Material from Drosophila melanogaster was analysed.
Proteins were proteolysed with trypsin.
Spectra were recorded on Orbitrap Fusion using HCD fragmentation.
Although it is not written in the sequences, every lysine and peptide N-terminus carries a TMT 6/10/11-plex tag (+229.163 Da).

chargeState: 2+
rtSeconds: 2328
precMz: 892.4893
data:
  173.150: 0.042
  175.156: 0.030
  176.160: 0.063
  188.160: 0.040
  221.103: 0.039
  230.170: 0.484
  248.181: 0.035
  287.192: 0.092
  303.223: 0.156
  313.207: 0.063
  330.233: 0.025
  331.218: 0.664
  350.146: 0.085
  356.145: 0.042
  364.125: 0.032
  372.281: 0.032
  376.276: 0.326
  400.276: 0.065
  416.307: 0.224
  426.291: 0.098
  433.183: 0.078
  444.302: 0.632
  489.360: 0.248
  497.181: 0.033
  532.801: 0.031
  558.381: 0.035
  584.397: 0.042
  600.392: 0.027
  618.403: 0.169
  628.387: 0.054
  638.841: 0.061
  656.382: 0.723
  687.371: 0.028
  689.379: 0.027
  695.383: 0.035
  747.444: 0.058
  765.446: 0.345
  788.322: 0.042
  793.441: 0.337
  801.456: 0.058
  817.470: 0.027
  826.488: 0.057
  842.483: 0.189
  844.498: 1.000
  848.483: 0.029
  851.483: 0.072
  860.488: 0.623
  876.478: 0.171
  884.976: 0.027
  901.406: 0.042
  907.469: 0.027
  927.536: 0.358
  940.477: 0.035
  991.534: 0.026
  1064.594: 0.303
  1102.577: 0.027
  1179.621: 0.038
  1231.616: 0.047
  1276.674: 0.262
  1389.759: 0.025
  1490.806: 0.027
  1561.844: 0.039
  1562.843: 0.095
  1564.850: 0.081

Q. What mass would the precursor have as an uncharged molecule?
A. Applying (m/z − 1.00728) × 2 yields 1782.964 Da.

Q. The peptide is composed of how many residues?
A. The peptide has 11 residues.

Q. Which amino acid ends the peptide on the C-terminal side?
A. Lysine (K).

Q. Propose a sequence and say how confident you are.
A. TLPDHM(+15.99)PEELK (almost certain, 99%)

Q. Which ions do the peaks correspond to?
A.
- y5, 844.498
- b4, 656.382
- b1, 331.218
- b2, 444.302
- p-CH4SO++, 860.488
- tag ion, 230.170
- y6-CH4SO, 927.536
- a5, 765.446
- b5, 793.441
- y1, 376.276
- y7-CH4SO, 1064.594
- y9-CH4SO, 1276.674
- y2, 489.360
- a2, 416.307
- b6-CH4SO, 876.478
- y3, 618.403
- a1, 303.223
- b2-H2O, 426.291
- internal PDH, 350.146
- y4, 747.444
- y5-H2O, 826.488
- a4, 628.387
- b9-CH4SO, 1231.616
- internal PEE, 356.145
- y8-CH4SO, 1179.621
- b6, 940.477
- internal PDHM(+15.99), 497.181
- y3-H2O, 600.392
- b8-CH4SO, 1102.577
- y6, 991.534
- y10-CH4SO, 1389.759